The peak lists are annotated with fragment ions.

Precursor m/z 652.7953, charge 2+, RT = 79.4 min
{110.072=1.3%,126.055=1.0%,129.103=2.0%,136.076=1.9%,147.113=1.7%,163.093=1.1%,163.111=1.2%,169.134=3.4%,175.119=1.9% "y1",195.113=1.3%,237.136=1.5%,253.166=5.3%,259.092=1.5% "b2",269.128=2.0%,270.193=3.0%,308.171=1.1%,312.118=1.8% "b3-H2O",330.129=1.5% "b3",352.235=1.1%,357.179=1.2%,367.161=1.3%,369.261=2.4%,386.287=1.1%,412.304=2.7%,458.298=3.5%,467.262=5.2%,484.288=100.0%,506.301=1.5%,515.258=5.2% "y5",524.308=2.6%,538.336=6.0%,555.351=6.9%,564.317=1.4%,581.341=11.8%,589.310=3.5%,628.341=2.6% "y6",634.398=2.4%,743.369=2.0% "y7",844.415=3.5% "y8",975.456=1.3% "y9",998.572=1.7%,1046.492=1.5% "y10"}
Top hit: EEAMTDLPAGDR
Chance of being right: 0.90
Precursor error: +3.5 ppm | Bond coverage: 7 of 11 | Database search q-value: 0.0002 | Source protein: Death domain-containing protein CRADD (CRADD, P78560) | Location: 91-102 | Taxon: Homo sapiens | Measured neutral mass: 1303.576 Da | Residues the ladder does not order: P8-D11

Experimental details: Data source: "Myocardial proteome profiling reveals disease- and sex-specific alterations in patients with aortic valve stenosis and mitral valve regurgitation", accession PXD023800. This one is from Homo sapiens. Left ventricular myocardial biopsies from patients with aortic valve stenosis, mitral valve regurgitation and healthy donor hearts were profiled by label-free proteomics to find disease- and sex-specific protein changes. Individual samples were measured on an Orbitrap Fusion, and a pooled reference peptide mix from all groups was measured on a Q Exactive HF-X. Recorded for this sample: run type: pooled QC; method: Q Exactive HF-X, label-free data-dependent acquisition, unfractionated. Digestion protease: trypsin. Method used for fragmentation: HCD.